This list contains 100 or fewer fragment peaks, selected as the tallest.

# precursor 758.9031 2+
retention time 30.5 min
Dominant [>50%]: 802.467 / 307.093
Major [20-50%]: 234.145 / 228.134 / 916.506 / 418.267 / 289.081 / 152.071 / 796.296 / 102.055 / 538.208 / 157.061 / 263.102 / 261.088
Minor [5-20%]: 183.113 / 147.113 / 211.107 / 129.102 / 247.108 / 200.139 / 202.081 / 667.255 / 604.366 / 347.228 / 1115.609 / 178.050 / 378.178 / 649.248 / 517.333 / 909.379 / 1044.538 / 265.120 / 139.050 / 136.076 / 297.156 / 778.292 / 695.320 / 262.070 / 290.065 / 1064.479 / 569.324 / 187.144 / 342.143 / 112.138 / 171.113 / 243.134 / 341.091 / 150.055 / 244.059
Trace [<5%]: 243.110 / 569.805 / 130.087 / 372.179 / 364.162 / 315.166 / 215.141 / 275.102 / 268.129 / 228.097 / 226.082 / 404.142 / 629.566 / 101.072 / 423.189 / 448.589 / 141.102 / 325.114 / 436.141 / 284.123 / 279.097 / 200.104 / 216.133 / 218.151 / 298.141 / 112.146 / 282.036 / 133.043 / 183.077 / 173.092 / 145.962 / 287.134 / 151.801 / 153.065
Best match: LNSSAQNPTSVALSK - 99%
Modified residues: none | Elemental formula: C63H109N19O24 | Precursor error: +1.6 ppm | Backbone bonds with an ion: 11 of 14 | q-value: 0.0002 | Protein match: Flagellar filament outer layer protein (flaA, S6A3W7) | Position in protein: 83-97 | Measured neutral mass: 1515.792 Da
What each peak is: y8 (802.467) | y2 (234.145) | b2 (228.134) | y9 (916.506) | y4 (418.267) | y1 (147.113) | b2-NH3 (211.107) | y1-H2O (129.102) | a2 (200.139) | y6 (604.366) | y3 (347.228) | y11 (1115.609) | y5 (517.333) | b3-H2O (297.156) | y1-NH3 (130.087) | b3 (315.166) | Imm-Q (101.072) | y2-H2O (216.133) | b3-NH3 (298.141) | internal-SAQ (287.134)

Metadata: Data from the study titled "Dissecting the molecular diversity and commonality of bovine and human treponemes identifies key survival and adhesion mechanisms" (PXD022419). For digestion, trypsin was used. The instrument in this experiment was Q Exactive.